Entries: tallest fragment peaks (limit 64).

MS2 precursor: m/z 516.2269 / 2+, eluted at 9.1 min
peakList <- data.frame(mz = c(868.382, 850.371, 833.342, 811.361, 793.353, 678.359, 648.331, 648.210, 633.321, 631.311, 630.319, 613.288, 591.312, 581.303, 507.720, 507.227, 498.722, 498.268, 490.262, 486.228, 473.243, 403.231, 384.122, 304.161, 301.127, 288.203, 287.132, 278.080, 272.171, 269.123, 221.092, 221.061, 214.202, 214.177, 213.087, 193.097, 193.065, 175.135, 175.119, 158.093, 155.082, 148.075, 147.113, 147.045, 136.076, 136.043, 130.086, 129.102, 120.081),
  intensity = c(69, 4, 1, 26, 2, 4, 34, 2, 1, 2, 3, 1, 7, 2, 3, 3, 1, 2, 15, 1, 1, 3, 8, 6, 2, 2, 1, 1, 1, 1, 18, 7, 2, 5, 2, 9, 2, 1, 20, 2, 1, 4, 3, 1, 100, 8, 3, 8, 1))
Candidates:
#1 YGM[+31.9898]GTSVER - probable
PTMs: dioxidation on M3
Formula: C41H66N12O17S
Calculated mass: 1030.4390 Da
Error: +0.3 ppm
Cleavages seen: 8 of 8
Taxon: Mus musculus
Precursor neutral mass: 1030.439 Da
Peak labels: 136.08 immonium Y; 158.09 y1-17; 175.12 y1; 193.07 internal GM[+31.9898]-28; 193.10 a2; 221.06 internal GM[+31.9898]; 221.09 b2; 278.08 internal GM[+31.9898]G; 287.13 y2-17; 304.16 y2; 384.12 b3; 403.23 y3; 490.26 y4; 591.31 y5; 630.32 y6-18; 648.33 y6; 793.35 y7-18; 811.36 y7; 850.37 y8-18; 868.38 y8

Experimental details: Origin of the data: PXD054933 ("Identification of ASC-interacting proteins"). Sample origin: Mus musculus. Sample conditions: material: bone marrow-derived macrophages; genotype: wild type; treatment: LPS plus ATP; dose: LPS 500 ng/mL, ATP 5 mM; extract: anti-ASC immunoprecipitation. The peptides result from digestion with trypsin. Precursors were fragmented using HCD; instrument: Q Exactive HF.